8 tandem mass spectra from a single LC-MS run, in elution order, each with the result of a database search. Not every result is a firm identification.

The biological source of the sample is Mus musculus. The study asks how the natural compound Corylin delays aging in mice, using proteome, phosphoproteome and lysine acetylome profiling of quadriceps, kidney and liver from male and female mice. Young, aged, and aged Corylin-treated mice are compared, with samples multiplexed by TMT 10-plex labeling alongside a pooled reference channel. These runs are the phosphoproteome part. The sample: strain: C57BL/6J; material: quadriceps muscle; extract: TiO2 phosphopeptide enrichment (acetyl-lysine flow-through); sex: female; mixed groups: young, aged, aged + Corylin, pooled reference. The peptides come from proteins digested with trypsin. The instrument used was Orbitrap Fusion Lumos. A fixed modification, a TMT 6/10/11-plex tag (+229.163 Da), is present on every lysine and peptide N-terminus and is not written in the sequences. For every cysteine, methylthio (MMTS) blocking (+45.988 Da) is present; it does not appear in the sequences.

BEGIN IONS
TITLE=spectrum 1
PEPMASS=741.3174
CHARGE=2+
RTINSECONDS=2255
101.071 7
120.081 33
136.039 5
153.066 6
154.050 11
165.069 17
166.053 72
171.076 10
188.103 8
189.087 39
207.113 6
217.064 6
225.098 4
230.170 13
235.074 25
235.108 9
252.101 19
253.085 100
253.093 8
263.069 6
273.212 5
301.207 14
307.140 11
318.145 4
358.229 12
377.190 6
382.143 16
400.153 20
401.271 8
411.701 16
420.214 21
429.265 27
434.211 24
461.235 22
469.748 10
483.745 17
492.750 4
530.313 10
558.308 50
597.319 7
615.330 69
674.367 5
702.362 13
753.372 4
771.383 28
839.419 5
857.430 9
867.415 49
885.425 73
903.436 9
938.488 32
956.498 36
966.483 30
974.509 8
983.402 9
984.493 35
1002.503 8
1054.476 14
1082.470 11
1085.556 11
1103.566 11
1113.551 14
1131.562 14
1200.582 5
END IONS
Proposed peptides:
#1 AGAEGSS[Phospho]NVFSM[Oxidation] (confident)
Modifications: phosphorylation on S7 and oxidation on M12; Elemental formula: C55[13C]4H94N14[15N]O25PS; Mass error: +6.4 ppm; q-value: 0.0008
Interpreted peaks:
immonium F	120.08
y1	166.05
y2-CH4SO	189.09
int. FS-CO	207.11
whole tag	230.17
y2-H2O	235.07
int. FS	235.11
y2	253.09
a1	273.21
b1	301.21
b2	358.23
y3-H2O	382.14
y3	400.15
a3	401.27
b3	429.27
a4	530.31
b4	558.31
b5-H2O	597.32
b5	615.33
a6	674.37
b6	702.36
b7-H3PO4	771.38
b8-H3PO4	885.43
b8	983.40
b9-H3PO4	984.49
a9	1054.48
b9	1082.47
b10-H3PO4	1131.56

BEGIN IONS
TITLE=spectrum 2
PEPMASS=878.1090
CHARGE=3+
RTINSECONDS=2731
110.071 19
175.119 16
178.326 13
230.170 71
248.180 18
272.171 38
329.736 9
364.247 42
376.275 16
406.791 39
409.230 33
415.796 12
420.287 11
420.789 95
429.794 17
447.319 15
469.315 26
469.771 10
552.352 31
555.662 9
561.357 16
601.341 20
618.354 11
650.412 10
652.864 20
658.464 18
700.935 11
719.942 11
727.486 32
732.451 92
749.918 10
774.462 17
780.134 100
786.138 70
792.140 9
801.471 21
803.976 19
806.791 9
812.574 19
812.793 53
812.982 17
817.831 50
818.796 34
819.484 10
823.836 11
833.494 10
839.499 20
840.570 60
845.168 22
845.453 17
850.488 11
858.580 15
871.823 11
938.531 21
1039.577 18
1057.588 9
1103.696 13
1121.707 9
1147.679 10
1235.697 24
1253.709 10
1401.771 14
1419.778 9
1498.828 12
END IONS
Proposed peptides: no reliable match

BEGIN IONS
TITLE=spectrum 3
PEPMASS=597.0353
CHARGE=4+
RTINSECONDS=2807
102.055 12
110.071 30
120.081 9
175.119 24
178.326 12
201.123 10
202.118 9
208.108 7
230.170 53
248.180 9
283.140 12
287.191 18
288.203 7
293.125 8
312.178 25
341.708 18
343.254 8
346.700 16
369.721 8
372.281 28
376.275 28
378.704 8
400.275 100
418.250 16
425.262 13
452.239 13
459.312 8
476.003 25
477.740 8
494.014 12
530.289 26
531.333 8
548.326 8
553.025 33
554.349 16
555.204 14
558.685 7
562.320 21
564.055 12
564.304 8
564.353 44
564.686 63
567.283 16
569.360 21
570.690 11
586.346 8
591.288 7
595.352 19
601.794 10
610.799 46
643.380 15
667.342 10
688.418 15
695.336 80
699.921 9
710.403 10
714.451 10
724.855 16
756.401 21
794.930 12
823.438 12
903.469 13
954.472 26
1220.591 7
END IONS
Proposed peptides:
#1 GIPGSS[Phospho]EDLSTEFGHHIHR (tentative)
#2 GIPGS[Phospho]SEDLSTEFGHHIHR (tentative)
Interpreted peaks, assuming the first:
immonium E	102.06
immonium H	110.07
immonium F	120.08
y1	175.12
whole tag	230.17
b1	287.19
y2	312.18
a2	372.28
y6++	378.70
b2	400.28
y3	425.26
y7++	452.24
b4	554.35
y4	562.32
y9++	567.28
y10-H2O++	601.79
y10++	610.80
y11++	667.34
b6-H3PO4	710.40
y12++	724.86
y6	756.40
y7	903.47
b8-H3PO4	954.47
y10	1220.59

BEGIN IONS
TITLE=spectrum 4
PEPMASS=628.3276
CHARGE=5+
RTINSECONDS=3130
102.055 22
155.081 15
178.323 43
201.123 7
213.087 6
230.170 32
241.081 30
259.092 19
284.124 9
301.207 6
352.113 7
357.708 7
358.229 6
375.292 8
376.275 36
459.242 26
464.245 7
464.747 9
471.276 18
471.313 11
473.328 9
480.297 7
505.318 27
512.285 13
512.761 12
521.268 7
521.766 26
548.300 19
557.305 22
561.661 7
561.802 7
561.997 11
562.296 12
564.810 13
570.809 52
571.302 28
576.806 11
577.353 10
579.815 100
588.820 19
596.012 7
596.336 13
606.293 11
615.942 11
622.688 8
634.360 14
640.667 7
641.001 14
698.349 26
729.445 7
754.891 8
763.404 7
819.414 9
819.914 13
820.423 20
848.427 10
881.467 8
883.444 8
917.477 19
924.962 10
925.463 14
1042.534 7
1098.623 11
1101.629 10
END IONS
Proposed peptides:
#1 AS[Phospho]TPKEQDLEGATVVGVPGEEQ[Deamidated]K (leaning)
Interpreted peaks:
immonium E	102.06
whole tag	230.17
int. PGE	284.12
b1	301.21
y1	376.28
y6++	459.24
b3-H3PO4	471.28
y2	505.32
b5++	512.29
b6++	576.81
y3	634.36
b8++	698.35
b9++	754.89
y4	763.40
b10++	819.41
b10++ M+1	819.91
y5	820.42
b12++	883.44
y6	917.48
b13-H2O++	924.96
b13-H2O++ M+1	925.46

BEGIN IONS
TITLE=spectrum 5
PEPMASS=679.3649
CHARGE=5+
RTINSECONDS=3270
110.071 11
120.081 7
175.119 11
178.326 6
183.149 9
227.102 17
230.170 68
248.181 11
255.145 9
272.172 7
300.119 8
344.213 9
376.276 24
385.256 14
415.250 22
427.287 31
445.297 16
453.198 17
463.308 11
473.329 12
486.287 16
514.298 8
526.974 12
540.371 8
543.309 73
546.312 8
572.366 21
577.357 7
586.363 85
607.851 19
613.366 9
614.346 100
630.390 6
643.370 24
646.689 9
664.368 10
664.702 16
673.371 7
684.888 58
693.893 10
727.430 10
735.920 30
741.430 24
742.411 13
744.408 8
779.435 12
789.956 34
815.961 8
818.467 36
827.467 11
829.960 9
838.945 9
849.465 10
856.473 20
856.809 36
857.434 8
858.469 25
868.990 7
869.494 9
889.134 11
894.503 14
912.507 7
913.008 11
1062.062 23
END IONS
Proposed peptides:
#1 NAAGAISKPSDSTGPIT[Phospho]AKDEVELPR via the M+1 peak (confident)
Modifications: phosphorylation on T17; Elemental formula: C135[13C]12H247N35[15N]3O50P; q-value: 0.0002
Interpreted peaks:
y1	175.12
whole tag	230.17
y2-NH3	255.15
y2	272.17
int. PSD	300.12
b1	344.21
y3	385.26
b2	415.25
int. SK-H2O	427.29
int. SK	445.30
b3	486.29
y4	514.30
b4	543.31
b8-H2O++	577.36
b8++	586.36
y8++	607.85
y5	613.37
b5	614.35
y9++	643.37
int. AKDE	673.37
y10-H3PO4++	684.89
b6	727.43
b11++	735.92
y11-H3PO4++	741.43
y6	742.41
b12++	779.44
y12-H3PO4++	789.96
y13-H3PO4++	818.47
b13++	829.96
y12++	838.95
b14-H2O++	849.47
y7	857.43
b14++	858.47
y14-H3PO4++	868.99
y14-H3PO4++ M+1	869.49
y20+++	889.13
y15-H3PO4++	912.51
y15-H3PO4++ M+1	913.01
y18-H3PO4++	1062.06

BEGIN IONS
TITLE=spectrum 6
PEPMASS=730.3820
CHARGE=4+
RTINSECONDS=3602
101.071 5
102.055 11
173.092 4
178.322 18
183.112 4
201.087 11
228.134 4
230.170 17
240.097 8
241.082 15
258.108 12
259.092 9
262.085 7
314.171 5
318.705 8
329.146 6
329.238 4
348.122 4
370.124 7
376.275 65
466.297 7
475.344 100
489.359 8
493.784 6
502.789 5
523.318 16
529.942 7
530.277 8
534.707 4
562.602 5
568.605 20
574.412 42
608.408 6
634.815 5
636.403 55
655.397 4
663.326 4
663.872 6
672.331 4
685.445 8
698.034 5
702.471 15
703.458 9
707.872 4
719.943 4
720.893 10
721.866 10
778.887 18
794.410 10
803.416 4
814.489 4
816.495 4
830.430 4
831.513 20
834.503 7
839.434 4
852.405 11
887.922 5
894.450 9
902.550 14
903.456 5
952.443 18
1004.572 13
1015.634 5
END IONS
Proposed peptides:
#1 VHGLPTTS[Phospho]PSGVNM[Oxidation]AELAQQ[Deamidated]VVK (tentative)
#2 VHGLPTTS[Phospho]PSGVNM[Oxidation]AELAQ[Deamidated]QVVK (tentative)
Interpreted peaks, assuming the first:
immonium Q	101.07
immonium E	102.06
int. AE-CO	173.09
int. AE	201.09
whole tag	230.17
int. QQ[Deamidated]	258.11
int. NM[Oxidation]	262.09
int. AEL	314.17
b4++	318.71
int. AQQ[Deamidated]	329.15
b1	329.24
int. M[Oxidation]AE	348.12
y1	376.28
b2	466.30
y2	475.34
b8-H3PO4++	502.79
b3	523.32
y3	574.41
a4	608.41
b10-H2O++	634.82
b4	636.40
b11-H2O++	663.33
b11++	672.33
y4-H2O	685.45
y4	703.46
b12++	721.87
b13++	778.89
b14-H3PO4++	803.42
y5-NH3	814.49
b6-H2O	816.50
y5	831.51
b6	834.50
b14++	852.41
b15++	887.92
y6	902.55
b16-H3PO4++	903.46
b16++	952.44
b8-H3PO4	1004.57
y7	1015.63

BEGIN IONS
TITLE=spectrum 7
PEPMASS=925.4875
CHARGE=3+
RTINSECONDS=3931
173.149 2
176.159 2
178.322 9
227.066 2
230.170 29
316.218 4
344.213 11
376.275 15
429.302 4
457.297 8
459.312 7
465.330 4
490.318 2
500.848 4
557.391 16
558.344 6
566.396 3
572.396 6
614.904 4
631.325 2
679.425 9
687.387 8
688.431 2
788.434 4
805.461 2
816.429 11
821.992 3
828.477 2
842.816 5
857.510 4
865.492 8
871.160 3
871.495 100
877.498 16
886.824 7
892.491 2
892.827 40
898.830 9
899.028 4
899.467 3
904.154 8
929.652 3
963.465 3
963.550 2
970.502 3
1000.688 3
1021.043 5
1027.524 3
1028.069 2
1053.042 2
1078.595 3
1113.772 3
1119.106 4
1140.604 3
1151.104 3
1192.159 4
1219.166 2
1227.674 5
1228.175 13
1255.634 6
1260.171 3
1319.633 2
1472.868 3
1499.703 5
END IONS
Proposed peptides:
#1 NLTEEM[Oxidation]AGLDEN[Deamidated]IAKLT[Phospho]K (fairly confident)
Modifications: oxidation on M6, deamidation on N12 and phosphorylation on T17; Elemental formula: C108[13C]12H204N24[15N]3O42PS; Mass error: -0.8 ppm
Interpreted peaks:
whole tag	230.17
a1	316.22
b1	344.21
y1	376.28
a2	429.30
b2	457.30
y2-H3PO4	459.31
y4-H3PO4++	465.33
y5-H3PO4++	500.85
y6-H3PO4++	557.39
b3	558.34
y3-H3PO4	572.40
y7-H3PO4++	614.90
y8-H3PO4++	679.43
b4	687.39
a5	788.43
b5	816.43
y11-H3PO4++	821.99
y12-H3PO4++	857.51
precursor-H3PO4+++	892.83
b6-CH4SO	899.47
precursor-CH4SO+++	904.15
y4-H3PO4	929.65
b6	963.47
b7-CH4SO	970.50
y5-H3PO4	1000.69
b8-CH4SO	1027.52
b15++	1053.04
y6-H3PO4	1113.77
b9-CH4SO	1140.60
b17-H3PO4++	1151.10
b10-CH4SO	1255.63
b10	1319.63
y9-H3PO4	1472.87
b12-CH4SO	1499.70

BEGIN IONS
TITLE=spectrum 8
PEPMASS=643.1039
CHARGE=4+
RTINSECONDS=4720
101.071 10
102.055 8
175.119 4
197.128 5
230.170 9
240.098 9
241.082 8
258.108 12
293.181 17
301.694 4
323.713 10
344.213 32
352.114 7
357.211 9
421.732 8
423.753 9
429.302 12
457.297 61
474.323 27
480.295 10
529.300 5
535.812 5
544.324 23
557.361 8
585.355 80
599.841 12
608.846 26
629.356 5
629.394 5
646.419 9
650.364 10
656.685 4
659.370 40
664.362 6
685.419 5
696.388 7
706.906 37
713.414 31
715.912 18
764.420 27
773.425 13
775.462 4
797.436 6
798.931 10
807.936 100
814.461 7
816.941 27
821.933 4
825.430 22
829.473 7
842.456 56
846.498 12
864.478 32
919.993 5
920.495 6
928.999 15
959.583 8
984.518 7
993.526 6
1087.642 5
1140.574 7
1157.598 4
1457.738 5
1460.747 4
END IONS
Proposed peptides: none found